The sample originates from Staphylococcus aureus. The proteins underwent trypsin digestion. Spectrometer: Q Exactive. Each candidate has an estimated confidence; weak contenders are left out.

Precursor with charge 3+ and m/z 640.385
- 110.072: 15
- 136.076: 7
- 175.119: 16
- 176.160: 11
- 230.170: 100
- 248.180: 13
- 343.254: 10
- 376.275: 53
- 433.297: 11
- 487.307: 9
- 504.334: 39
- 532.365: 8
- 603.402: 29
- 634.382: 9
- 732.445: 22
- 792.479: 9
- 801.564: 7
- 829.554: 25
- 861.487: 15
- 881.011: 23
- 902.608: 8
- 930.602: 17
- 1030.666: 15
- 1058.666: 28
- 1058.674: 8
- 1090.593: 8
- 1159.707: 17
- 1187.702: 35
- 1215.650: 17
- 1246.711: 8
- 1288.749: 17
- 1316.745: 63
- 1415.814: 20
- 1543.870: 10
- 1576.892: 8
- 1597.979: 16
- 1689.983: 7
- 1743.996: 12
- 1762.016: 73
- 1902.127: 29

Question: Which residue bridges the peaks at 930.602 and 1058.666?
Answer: That is a gap of 128.064, so it matches glutamine (Q) (residue mass 128.059).

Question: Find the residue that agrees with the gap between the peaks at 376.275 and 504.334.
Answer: Measured gap 128.059 versus residue mass 128.059: a match to glutamine (Q).

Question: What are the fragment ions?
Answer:
376.275  y1+
504.334  y2+
603.402  y3+
732.445  y4+
861.487  y5+
1090.593  y7+
1576.892  y9+
343.254  b1+
829.554  b3+
930.602  b4+
1058.666  b5+
1187.702  b6+
1316.745  b7+
1415.814  b8+
1543.870  b9+
487.307  y2-NH3+
801.564  a3+
902.608  a4+
1030.666  a5+
1159.707  a6+
1288.749  a7+
634.382  precursor-H2O+++
230.170  cleaved tag

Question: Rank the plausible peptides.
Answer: [TMT6plex]-LK[TMT6plex]ETQEEVQK[TMT6plex]
Certainty: 0.99

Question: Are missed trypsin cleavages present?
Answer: No cut occurred after K2, so the count is 1.

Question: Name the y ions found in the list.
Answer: y1, y2, y3, y4, y5, y7 and y9.

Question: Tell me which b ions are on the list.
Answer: b1, b3, b4, b5, b6, b7, b8 and b9.